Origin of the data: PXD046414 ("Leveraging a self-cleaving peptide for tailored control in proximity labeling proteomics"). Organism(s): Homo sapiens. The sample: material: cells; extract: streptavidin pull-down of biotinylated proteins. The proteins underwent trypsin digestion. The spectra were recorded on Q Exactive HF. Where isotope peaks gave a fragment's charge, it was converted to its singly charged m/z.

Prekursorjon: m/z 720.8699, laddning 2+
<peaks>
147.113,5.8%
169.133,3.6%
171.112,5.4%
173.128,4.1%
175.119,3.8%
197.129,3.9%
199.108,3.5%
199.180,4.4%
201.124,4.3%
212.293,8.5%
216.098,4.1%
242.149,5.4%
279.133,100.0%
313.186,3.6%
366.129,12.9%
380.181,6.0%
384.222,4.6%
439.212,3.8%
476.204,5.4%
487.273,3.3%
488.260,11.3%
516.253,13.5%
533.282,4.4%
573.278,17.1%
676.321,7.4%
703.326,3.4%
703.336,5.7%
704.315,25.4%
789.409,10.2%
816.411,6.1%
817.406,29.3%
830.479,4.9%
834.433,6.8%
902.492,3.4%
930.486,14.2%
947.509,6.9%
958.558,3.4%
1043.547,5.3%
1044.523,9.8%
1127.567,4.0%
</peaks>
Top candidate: QGPLHGMLINTPY
Certainty: good
Could also be: none
Modifications: none
Calculated mass: 1439.7231 Da
Precursor mass error: +1.5 ppm
Matched intensity: 69%
Bonds covered: 5 of 12
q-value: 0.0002
From protein: Acetyl-CoA carboxylase 1 (ACACA, Q13085)
Protein positions: 1565-1577
Measured neutral mass: 1439.725 Da
Cleavage: one end was not made by the enzyme
Marked peaks:
171.112  internal TP-CO
199.108  internal TP
216.098  internal NT
279.133  y2
380.181  y3
439.212  internal LHGM
516.253  b5-NH3
533.282  b5
573.278  b6-NH3
703.336  b7-H2O
704.315  b7-NH3
816.411  b8-H2O
817.406  b8-NH3
834.433  b8
930.486  b9-NH3
947.509  b9
1043.547  b10-H2O
1044.523  b10-NH3